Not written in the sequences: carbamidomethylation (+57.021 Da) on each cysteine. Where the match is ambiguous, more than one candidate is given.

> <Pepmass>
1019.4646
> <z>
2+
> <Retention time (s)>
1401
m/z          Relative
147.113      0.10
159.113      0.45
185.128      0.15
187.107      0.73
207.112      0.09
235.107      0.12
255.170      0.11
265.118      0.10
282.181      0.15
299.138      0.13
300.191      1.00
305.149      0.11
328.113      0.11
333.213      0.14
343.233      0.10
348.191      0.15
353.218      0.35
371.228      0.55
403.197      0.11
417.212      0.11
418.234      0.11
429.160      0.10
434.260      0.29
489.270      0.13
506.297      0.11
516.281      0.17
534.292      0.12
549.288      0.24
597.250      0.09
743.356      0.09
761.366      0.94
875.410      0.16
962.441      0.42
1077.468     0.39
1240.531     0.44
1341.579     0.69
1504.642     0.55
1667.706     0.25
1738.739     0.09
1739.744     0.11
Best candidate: SVLAYYTYDSNPDDTSVK, 99%
PTMs: none | Molecular formula: C90H132N20O34 | Error: -3.4 ppm | Cleavages seen: 14 of 17 | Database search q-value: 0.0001 | Protein match: Citrate synthase (Cthe_3027, A3DJU4) | Protein positions: 153-170 | Order taken from the database: S1-V2, P12-D13, S16-V17
Peak labels: 147.113: y1, 333.213: y3, 434.260: y4, 549.288: y5, 761.366: y7, 875.410: y8, 962.441: y9, 1077.468: y10, 1240.531: y11, 1341.579: y12, 1504.642: y13, 1667.706: y14, 1738.739: y15, 187.107: b2, 300.191: b3, 371.228: b4, 534.292: b5, 743.356: y7-18, 282.181: b3-18, 353.218: b4-18, 516.281: b5-18, 159.113: a2, 343.233: a4, 506.297: a5, 185.128: internal LA, 207.112: internal AY-28, 235.107: internal AY, 265.118: internal YT, 328.113: internal PDD, 348.191: internal LAY, 429.160: internal PDDT, 1739.744: y15 M+1

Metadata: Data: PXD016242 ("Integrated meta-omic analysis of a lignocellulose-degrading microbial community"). Sample conditions: organism: SEM1b microbial consortium (Ruminiclostridium thermocellum, Coprothermobacter proteolyticus, Methanothermobacter thermautotrophicus and others); material: cells from culture; medium: spruce cellulose medium; time: 18 h. The proteins were cleaved with trypsin. Acquisition: HCD on Q Exactive.